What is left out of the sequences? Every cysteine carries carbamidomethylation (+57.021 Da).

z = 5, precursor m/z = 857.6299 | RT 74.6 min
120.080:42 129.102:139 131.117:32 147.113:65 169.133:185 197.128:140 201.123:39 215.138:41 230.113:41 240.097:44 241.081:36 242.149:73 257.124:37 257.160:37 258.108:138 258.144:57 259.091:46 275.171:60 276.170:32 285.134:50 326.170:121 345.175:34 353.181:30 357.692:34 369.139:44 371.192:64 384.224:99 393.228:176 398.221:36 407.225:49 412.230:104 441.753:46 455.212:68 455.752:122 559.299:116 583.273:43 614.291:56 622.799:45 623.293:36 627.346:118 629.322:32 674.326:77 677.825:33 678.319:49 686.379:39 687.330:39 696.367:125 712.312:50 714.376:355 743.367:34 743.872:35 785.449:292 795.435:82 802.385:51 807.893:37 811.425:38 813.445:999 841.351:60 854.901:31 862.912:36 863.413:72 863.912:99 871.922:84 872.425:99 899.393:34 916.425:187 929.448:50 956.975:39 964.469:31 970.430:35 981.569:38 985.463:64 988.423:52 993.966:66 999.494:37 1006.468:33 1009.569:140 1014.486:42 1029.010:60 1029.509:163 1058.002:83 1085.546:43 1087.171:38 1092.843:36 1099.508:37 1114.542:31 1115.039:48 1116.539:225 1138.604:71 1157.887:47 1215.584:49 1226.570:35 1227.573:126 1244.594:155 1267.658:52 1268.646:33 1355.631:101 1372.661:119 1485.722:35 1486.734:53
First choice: LERLDSVPVEEQEEFKQLSDGIQELQQSLNQDFHQK
Assignment confidence: secure
Elemental formula: C185H291N51O66 | Monoisotopic mass: 4283.0982 Da | Error: +3.5 ppm
Matched peaks:
- 147.113: y1
- 275.171: y2
- 412.230: y3
- 559.299: y4
- 674.326: y5
- 802.385: y6
- 916.425: y7
- 1029.509: y8
- 1116.539: y9
- 1244.594: y10
- 622.799: y10(2+)
- 1372.661: y11
- 1485.722: y12
- 743.367: y12(2+)
- 807.893: y13(2+)
- 871.922: y14(2+)
- 956.975: y16(2+)
- 1014.486: y17(2+)
- 1058.002: y18(2+)
- 1114.542: y19(2+)
- 1157.887: y29(3+)
- 627.346: b5
- 714.376: b6
- 357.692: b6(2+)
- 813.445: b7
- 407.225: b7(2+)
- 455.752: b8(2+)
- 1009.569: b9
- 1138.604: b10
- 1267.658: b11
- 1029.010: b17(2+)
- 1085.546: b18(2+)
- 129.102: y1-18
- 257.160: y2-18
- 258.144: y2-17
- 899.393: y7-17
- 1099.508: y9-17
- 1226.570: y10-18
- 1227.573: y10-17
- 614.291: y10-17(2+)
- 1355.631: y11-17
- 677.825: y11-18(2+)
- 678.319: y11-17(2+)
- 862.912: y14-18(2+)
- 863.413: y14-17(2+)
- 696.367: b6-18
- 795.435: b7-18
- 398.221: b7-18(2+)
- 215.138: a2
- 686.379: a6
- 785.449: a7
- 981.569: a9
- 169.133: int VP-28
- 197.128: int VP
- 201.123: int LS
- 230.113: int EQ-28
- 240.097: int EQ-18
- 241.081: int EE-18
- 242.149: int QL
- 257.124: int QQ
- 258.108: int EQ
- 259.091: int EE
- 276.170: int FK
- 285.134: int FH
- 326.170: int PVE
- 353.181: int IQE-18
- 371.192: int IQE
- 455.212: int PVEE
- 583.273: int PVEEQ
- 712.312: int PVEEQE
- 120.080: imm F
- 743.872: y12(2+)+i
- 863.912: y14-17(2+)+i
- 872.425: y14(2+)+i
- 1115.039: y19(2+)+i
- 1486.734: y12+i

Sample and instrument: Organism(s): Homo sapiens. Recorded for this sample: clinical group: histologically normal; time: fetal; material: testis; extract: basic reversed-phase peptide fractionation; method: basic reversed-phase fractionation, LTQ Orbitrap Elite; fraction: 10. Digested with trypsin. The fragmentation method was HCD.